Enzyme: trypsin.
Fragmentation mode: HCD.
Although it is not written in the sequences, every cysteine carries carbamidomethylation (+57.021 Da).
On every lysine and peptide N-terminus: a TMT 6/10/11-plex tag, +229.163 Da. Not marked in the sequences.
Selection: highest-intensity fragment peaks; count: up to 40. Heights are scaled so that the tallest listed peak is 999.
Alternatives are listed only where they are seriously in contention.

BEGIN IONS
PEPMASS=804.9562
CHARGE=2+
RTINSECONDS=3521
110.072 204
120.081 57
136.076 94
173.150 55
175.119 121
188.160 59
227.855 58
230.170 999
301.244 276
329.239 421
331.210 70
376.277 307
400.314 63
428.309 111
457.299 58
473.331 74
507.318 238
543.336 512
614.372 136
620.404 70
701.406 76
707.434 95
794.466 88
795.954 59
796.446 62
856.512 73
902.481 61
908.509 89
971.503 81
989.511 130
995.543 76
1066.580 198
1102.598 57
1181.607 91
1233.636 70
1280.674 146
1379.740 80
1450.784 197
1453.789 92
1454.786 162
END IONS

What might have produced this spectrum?
VVDASNSSIMK
Est. probability: 99%

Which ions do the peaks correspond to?
376.277 = y(1), 507.318 = y(2), 620.404 = y(3), 707.434 = y(4), 794.466 = y(5), 908.509 = y(6), 995.543 = y(7), 1066.580 = y(8), 1181.607 = y(9), 1280.674 = y(10), 329.239 = b(1), 428.309 = b(2), 543.336 = b(3), 614.372 = b(4), 701.406 = b(5), 902.481 = b(7), 989.511 = b(8), 1102.598 = b(9), 1233.636 = b(10), 971.503 = b(8)-H2O, 301.244 = a(1), 400.314 = a(2), 795.954 = precursor-H2O++, 796.446 = precursor-NH3++, 230.170 = intact tag

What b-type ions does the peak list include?
b1, b2, b3, b4, b5, b7, b8, b9 and b10.

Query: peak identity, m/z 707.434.
m/z 707.434, ion y(4), the last 4 residues (SIMK), charge 1+.

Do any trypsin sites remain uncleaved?
No, none.

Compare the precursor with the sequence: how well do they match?
Computed m/z 804.9552, giving +1.2 ppm error.